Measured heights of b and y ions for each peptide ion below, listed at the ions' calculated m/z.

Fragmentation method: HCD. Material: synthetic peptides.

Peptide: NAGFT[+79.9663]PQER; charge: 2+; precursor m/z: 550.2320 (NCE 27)
175.119	70	y(1)
186.087	739	b(2)
243.109	190	b(3)
304.162	60	y(2)
390.177	50	b(4)
429.181	60	y(6)²⁺
432.220	30	y(3)
457.692	180	y(7)²⁺
493.211	230	y(8)²⁺
529.273	909	y(4)
710.287	190	y(5)
857.355	190	y(6)
914.377	999	y(7)

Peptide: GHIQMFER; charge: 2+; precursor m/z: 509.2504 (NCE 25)
175.119	80	y(1)
195.088	999	b(2)
304.162	40	y(2)
308.172	380	b(3)
412.210	10	y(6)²⁺
436.230	100	b(4)
451.230	80	y(3)
480.740	170	y(7)²⁺
567.271	50	b(5)
582.270	210	y(4)
710.329	719	y(5)
714.339	20	b(6)
823.413	979	y(6)
843.382	40	b(7)

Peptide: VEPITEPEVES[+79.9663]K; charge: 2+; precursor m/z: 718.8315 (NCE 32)
147.113	180	y(1)
229.118	669	b(2)
314.111	70	y(2)
326.171	260	b(3)
443.154	50	y(3)
604.776	689	y(10)²⁺
669.345	110	b(6)
766.398	100	b(7)
768.318	859	y(6)
895.441	60	b(8)
897.360	110	y(7)
998.408	999	y(8)
1208.545	370	y(10)

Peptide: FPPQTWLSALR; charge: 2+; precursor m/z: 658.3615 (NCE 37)
175.119	160	y(1)
245.128	120	b(2)
288.203	30	y(2)
359.240	10	y(3)
446.272	90	y(4)
536.301	140	y(9)²⁺
559.356	110	y(5)
584.827	460	y(10)²⁺
745.436	150	y(6)
846.483	300	y(7)
974.542	120	y(8)
1071.595	999	y(9)
1168.647	20	y(10)

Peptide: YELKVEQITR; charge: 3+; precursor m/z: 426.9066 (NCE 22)
175.119	20	y(1)
276.167	70	y(2)
293.113	220	b(2)
381.705	10	b(6)²⁺
389.251	90	y(3)
437.261	140	y(7)²⁺
445.735	20	b(7)²⁺
493.803	999	y(8)²⁺
517.309	60	y(4)
558.325	430	y(9)²⁺
646.352	70	y(5)
745.420	140	y(6)
762.403	10	b(6)
890.462	20	b(7)

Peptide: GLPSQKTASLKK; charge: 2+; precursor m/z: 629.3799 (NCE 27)
147.113	40	y(1)
171.113	30	b(2)
275.208	30	y(2)
544.327	999	y(10)²⁺
600.869	10	y(11)²⁺
611.351	10	b(6)
647.409	40	y(6)
775.504	30	y(7)
783.436	10	b(8)
903.562	20	y(8)
983.552	40	b(10)
990.594	40	y(9)
1087.647	100	y(10)
1111.647	30	b(11)

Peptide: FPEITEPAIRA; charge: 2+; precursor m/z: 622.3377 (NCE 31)
245.128	300	b(2)
246.156	30	y(2)
264.169	20	y(5)²⁺
359.240	30	y(3)
374.171	519	b(3)
430.277	20	y(4)
487.255	150	b(4)
500.277	60	y(9)²⁺
527.330	739	y(5)
548.803	999	y(10)²⁺
588.303	50	b(5)
656.373	310	y(6)
717.345	50	b(6)
757.420	979	y(7)
870.504	519	y(8)
999.547	539	y(9)
1096.600	80	y(10)

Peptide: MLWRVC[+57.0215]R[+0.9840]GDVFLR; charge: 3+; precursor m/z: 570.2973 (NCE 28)
175.119	40	y(1)
218.139	20	y(3)²⁺
245.132	110	b(2)
288.203	20	y(2)
294.160	10	b(4)²⁺
435.271	80	y(3)
534.340	110	y(4)
587.312	30	b(4)
639.840	70	y(10)²⁺
649.367	50	y(5)
686.381	20	b(5)
706.388	170	y(6)
732.880	999	y(11)²⁺
789.422	340	y(12)²⁺
846.411	50	b(6)

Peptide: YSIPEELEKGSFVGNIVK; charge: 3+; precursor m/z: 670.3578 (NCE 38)
147.113	769	y(1)
246.181	649	y(2)
251.103	999	b(2)
359.265	160	y(3)
473.308	110	y(4)
524.811	70	y(10)²⁺
530.330	509	y(5)
629.398	260	y(6)
645.874	50	y(12)²⁺
710.396	100	y(13)²⁺
774.917	70	y(14)²⁺
776.466	160	y(7)
823.443	330	y(15)²⁺
863.499	170	y(8)
920.520	669	y(9)
1048.615	400	y(10)
1177.658	210	y(11)
1290.742	110	y(12)
1419.784	50	y(13)

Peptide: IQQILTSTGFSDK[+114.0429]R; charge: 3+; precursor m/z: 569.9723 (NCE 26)
175.119	60	y(1)
209.132	100	y(2)²⁺
242.150	999	b(2)
310.162	80	y(4)²⁺
370.208	390	b(3)
383.696	180	y(5)²⁺
412.206	190	y(6)²⁺
417.257	360	y(2)
462.730	210	y(7)²⁺
483.293	270	b(4)
506.246	250	y(8)²⁺
532.284	320	y(3)
556.770	320	y(9)²⁺
596.377	190	b(5)
613.312	320	y(10)²⁺
619.316	929	y(4)
669.854	250	y(11)²⁺
697.424	80	b(6)
733.884	669	y(12)²⁺
766.384	410	y(5)
767.399	160	b(13)²⁺
784.456	30	b(7)
797.913	110	y(13)²⁺
823.406	849	y(6)
924.453	390	y(7)
942.525	80	b(9)
1011.485	370	y(8)
1112.533	350	y(9)
1225.617	250	y(10)

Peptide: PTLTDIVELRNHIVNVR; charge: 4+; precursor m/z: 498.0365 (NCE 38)
175.119	539	y(1)
199.108	340	b(2)
274.187	40	y(2)
312.192	80	b(3)
369.224	30	y(6)²⁺
388.230	330	y(3)
413.239	20	b(4)
487.299	999	y(4)
504.297	80	y(8)²⁺
528.266	370	b(5)
560.839	679	y(9)²⁺
600.383	260	y(5)
625.360	719	y(10)²⁺
626.848	30	b(11)²⁺
641.350	30	b(6)
674.894	809	y(11)²⁺
731.436	569	y(12)²⁺
737.442	100	y(6)
788.950	430	y(13)²⁺
839.473	729	y(14)²⁺
851.485	180	y(7)
896.015	50	y(15)²⁺

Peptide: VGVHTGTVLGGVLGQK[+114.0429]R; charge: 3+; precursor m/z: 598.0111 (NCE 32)
157.097	80	b(2)
175.119	70	y(1)
301.672	20	y(4)²⁺
358.214	150	y(5)²⁺
393.224	30	b(4)
407.748	20	y(6)²⁺
417.257	50	y(2)
436.259	20	y(7)²⁺
464.770	10	y(8)²⁺
489.772	50	b(11)²⁺
494.272	40	b(5)
545.315	130	y(3)
551.294	20	b(6)
602.337	999	y(4)
652.341	130	b(7)
715.421	699	y(5)
751.410	300	b(8)
814.489	60	y(6)
864.494	120	b(9)
871.511	110	y(7)
921.515	50	b(10)
928.532	300	y(8)
978.537	509	b(11)
1041.616	30	y(9)
1077.605	190	b(12)

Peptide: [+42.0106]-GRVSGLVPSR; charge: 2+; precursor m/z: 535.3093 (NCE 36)
175.119	999	y(1)
256.140	529	b(2)
262.151	50	y(2)
355.209	50	b(3)
356.211	10	b(7)²⁺
359.204	609	y(3)
442.241	30	b(4)
458.272	160	y(4)
485.793	40	y(9)²⁺
499.262	70	b(5)
571.356	50	y(5)
612.346	240	b(6)
628.378	180	y(6)
711.415	390	b(7)
715.410	370	y(7)
814.478	200	y(8)
895.500	90	b(9)